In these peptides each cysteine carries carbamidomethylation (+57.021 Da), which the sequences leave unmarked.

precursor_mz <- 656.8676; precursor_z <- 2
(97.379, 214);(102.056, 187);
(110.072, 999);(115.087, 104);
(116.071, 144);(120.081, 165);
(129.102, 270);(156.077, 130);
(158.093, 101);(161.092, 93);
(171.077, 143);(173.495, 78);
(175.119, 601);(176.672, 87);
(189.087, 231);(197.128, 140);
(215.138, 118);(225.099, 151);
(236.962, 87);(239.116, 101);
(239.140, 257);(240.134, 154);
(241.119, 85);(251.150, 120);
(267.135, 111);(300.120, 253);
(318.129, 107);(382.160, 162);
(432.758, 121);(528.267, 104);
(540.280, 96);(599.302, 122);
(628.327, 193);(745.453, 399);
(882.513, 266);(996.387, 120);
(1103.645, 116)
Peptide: TSELHSSLLVAR (90%)
Modifications: none | Elemental formula: C56H97N17O19 | Calculated mass: 1311.7147 Da | Intensity explained: 54% | Bonds covered: 5 of 11 | Protein: Uncharacterized protein (CHLRE_02g091900v5, A0A2K3E1D8) | Location: 723-734 | Organism: Chlamydomonas reinhardtii | Neutral mass: 1311.721 Da
What each peak is:
immonium E: 102.056
immonium H: 110.072
y(1)-17: 158.093
a(2): 161.092
b(2)-18: 171.077
y(1): 175.119
b(2): 189.087
internal HS: 225.099
internal LH: 251.150
b(3)-18: 300.120
b(3): 318.129
y(8)-18^2+: 432.758
y(7): 745.453
y(8): 882.513

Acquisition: This one is from Chlamydomonas reinhardtii. Enzyme: trypsin. Fragmentation: HCD; instrument: Q Exactive HF.